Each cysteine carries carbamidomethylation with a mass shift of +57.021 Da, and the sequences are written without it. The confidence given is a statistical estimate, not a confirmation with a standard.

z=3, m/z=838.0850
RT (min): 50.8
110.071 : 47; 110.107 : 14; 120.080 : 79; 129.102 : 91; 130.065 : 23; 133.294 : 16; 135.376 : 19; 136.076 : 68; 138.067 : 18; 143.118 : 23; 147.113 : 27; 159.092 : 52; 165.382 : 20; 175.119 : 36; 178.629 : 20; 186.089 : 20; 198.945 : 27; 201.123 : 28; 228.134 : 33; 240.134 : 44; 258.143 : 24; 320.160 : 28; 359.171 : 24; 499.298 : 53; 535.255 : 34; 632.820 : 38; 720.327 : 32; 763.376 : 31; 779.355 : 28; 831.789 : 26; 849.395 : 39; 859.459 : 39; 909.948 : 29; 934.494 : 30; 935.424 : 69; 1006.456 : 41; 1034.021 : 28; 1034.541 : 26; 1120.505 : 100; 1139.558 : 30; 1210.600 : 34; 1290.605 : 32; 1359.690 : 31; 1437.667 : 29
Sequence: EKEAVYEILFGINASQNASWDK
Estimated probability: 90%
Calculated monoisotopic mass: 2511.2282 Da | Precursor error: +2.0 ppm | Explained intensity: 50% | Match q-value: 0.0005 | Measured neutral mass: 2511.233 Da | Stretches of unproven order: E1-K2, E3-E7, G11-I12, S15-Q16, N17-A18, S19-D21
Labelled peaks: y1+ +K at 147.113, y4+ +SWD at 535.255, y6+ +NA at 720.327, y8+ +SQ at 935.424, y9+ +A at 1006.456, y10+ +N at 1120.505, y12+ +GI at 1290.605, y13+ +F at 1437.667, b2+ +EK at 258.143, b7+ at 849.395, y1-H2O+ at 129.102, b2-H2O+ at 240.134, internal IN at 228.134, immonium F at 120.080, immonium Y at 136.076, immonium W at 159.092

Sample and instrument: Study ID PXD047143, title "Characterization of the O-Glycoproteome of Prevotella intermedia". Organism(s): Prevotella intermedia ATCC 25611 = DSM 20706. Experimental condition: strain: ATCC 25611. Protein digestion was performed with trypsin. Data acquired on Orbitrap Fusion Lumos.